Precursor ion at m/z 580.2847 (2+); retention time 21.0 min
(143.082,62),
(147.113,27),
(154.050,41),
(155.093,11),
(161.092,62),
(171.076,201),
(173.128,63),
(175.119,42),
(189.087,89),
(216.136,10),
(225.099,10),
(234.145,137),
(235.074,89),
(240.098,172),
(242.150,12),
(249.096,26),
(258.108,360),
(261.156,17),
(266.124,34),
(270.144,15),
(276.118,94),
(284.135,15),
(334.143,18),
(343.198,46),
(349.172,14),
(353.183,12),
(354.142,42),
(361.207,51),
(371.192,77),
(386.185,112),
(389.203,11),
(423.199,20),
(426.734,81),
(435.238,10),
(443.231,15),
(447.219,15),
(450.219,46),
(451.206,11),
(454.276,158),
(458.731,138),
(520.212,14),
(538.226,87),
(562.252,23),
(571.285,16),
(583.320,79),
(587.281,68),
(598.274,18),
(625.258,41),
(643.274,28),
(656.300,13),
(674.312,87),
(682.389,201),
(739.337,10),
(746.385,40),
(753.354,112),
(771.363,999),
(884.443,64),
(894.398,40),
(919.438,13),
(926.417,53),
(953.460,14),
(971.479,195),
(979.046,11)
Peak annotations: y1 +K 147.113, y2 +S 234.145, y3 +D 349.172, y4 +T 450.219, y5 +H 587.281, y6 +S 674.312, y7 +P 771.363, y7^2+ 386.185, y8 +L 884.443, y9 +S 971.479, b2 +ST 189.087, b3 +S 276.118, b4 +L 389.203, b9 926.417, y2-H2O 216.136, y6-H2O 656.300, y7-H2O 753.354, b2-H2O 171.076, b3-H2O 258.108, b4-H2O 371.192, a2 161.092, a4 361.207, int SH 225.099, int HTD 354.142, int PSHT 423.199, int LPSH 435.238, int PSHTD 538.226, int PSHTDS 625.258
Proposed peptide: STSLPSHTDSK 0.99
Modifications: none
Chemical formula: C47H78N14O20
Share of listed intensity explained: 66%
Bond coverage: 9 of 10
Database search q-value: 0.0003
Peptide ends: one end was not made by the enzyme
Order not fixed by the main ion series: S1-T2

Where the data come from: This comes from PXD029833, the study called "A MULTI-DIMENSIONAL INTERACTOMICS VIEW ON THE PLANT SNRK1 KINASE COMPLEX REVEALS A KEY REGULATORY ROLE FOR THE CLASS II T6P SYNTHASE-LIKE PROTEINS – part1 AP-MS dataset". Biological source: Arabidopsis thaliana. Cleavage enzyme: trypsin.